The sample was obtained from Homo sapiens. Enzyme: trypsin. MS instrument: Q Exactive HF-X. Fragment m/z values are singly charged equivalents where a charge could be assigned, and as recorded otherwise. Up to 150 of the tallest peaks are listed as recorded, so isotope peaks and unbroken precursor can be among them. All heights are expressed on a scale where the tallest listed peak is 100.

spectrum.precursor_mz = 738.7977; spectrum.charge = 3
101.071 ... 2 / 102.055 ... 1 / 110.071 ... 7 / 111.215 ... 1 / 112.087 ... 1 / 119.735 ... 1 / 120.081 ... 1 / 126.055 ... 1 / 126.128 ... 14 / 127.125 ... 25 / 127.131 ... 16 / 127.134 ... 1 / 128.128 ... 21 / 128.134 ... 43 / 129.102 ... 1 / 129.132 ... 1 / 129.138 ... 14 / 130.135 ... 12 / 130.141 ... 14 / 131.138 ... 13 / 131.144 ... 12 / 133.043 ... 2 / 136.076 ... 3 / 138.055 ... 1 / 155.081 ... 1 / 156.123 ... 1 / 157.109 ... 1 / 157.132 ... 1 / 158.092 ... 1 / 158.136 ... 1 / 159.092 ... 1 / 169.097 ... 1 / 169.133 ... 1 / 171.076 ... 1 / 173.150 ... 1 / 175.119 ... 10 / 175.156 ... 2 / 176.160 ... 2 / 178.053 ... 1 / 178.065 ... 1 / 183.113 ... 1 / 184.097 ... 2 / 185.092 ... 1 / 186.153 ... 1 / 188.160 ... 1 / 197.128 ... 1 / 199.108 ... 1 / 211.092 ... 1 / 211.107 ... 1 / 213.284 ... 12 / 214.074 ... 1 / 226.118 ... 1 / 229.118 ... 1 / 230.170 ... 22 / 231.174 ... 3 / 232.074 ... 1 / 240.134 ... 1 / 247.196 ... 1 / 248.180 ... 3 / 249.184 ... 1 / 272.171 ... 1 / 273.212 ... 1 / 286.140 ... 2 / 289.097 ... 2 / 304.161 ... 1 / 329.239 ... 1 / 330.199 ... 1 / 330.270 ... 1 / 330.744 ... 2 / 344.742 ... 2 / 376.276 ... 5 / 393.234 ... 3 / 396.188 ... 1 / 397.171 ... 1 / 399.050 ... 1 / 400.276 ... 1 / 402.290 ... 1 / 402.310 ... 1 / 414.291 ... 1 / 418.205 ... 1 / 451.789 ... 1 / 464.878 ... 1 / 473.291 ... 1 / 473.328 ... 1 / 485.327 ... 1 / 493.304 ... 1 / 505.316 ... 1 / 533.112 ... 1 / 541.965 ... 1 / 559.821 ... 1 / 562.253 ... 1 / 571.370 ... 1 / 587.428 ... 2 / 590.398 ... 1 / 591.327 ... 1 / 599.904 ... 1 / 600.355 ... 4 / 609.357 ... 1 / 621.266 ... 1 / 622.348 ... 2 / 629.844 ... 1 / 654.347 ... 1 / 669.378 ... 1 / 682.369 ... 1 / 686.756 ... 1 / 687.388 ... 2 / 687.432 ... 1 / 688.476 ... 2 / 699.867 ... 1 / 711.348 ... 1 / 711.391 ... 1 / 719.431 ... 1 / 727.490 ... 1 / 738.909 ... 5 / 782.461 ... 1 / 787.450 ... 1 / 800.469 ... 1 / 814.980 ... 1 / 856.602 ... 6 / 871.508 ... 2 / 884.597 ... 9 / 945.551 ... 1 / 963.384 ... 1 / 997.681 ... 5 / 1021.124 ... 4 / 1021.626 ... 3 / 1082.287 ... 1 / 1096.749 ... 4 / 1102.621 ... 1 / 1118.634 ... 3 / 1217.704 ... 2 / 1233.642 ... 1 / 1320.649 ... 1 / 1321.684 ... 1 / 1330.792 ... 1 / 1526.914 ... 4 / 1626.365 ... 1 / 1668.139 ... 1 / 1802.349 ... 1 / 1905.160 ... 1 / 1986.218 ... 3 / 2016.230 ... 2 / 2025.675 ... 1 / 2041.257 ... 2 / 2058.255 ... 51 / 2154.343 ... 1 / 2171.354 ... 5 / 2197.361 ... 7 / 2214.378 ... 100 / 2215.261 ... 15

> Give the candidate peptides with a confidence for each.
(tmt)-K(tmt)TPVIVTLK(tmt)ENER
Confidence: 99%
Competing matches: none

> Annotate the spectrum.
prec (2214.38), reporter ion (128.13), reporter ion (127.13), intact tag (230.17), reporter ion (128.13), reporter ion (127.13), reporter ion (130.14), reporter ion (129.14), reporter ion (126.13), reporter ion (131.14), reporter ion (130.14), reporter ion (131.14), y1 (175.12), b4 (884.60), a4 (856.60), b5 (997.68), y11 (1526.91), y8-H2O(2+) (600.36), b6 (1096.75), y7 (1118.63), intact tag+i (231.17), b1 (587.43), b2(2+) (344.74), y8 (1217.70), b2 (688.48), b9 (1668.14), y9 (1330.79), immonium E (102.06), b7-H2O(2+) (590.40), immonium R-NH3 (112.09), reporter ion (129.13), y2 (304.16), y8(2+) (609.36), y1-NH3 (158.09), y3 (418.21), y1-H2O (157.11), reporter ion (127.13), y7(2+) (559.82)